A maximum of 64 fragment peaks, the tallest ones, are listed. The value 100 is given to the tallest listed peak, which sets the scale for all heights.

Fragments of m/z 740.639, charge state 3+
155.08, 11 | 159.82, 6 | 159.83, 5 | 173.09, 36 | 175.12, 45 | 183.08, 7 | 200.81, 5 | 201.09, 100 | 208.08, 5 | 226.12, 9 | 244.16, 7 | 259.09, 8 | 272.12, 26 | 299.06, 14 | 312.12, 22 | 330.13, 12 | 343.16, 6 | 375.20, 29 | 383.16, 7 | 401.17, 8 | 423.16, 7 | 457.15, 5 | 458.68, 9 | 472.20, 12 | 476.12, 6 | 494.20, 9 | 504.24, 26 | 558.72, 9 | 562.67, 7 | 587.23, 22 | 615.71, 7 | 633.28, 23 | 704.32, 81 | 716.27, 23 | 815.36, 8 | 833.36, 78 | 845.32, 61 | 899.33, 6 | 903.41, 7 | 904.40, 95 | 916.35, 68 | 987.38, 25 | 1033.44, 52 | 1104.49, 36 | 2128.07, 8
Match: (cam)-VGEEDEEAAEAEAEAEEAER
Confidence: 0.50
Lower-ranked matches: VGE(cam)EDEEAAEAEAEAEEAER 0.15; none of these 0.35
Localization is not certain.
Observed mass: 2218.895 Da
Matched peaks for the leading candidate:
175.12	y1+ +R
375.20	y3+ +AE
504.24	y4+ +E
633.28	y5+ +E
704.32	y6+ +A
833.36	y7+ +E
904.40	y8+ +A
1033.44	y9+ +E
1104.49	y10+ +A
343.16	b3+ +(cam)-VGE
472.20	b4+ +E
587.23	b5+ +D
716.27	b6+ +E
845.32	b7+ +E
916.35	b8+ +A
987.38	b9+ +A
815.36	y7-H2O+
173.09	int. EA-CO
183.08	int. EA-H2O
201.09	int. EA
259.09	int. EE
272.12	int. EAA
312.12	int. EEA-H2O
330.13	int. EEA
401.17	int. EEAA

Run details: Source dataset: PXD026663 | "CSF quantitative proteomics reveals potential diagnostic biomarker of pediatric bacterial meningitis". The sample was prepared from Homo sapiens. Sample conditions: material: cerebrospinal fluid. For digestion, trypsin was used. MS/MS acquired on Q Exactive. Fragment peaks have been charge-reduced to 1+ wherever their charge could be determined.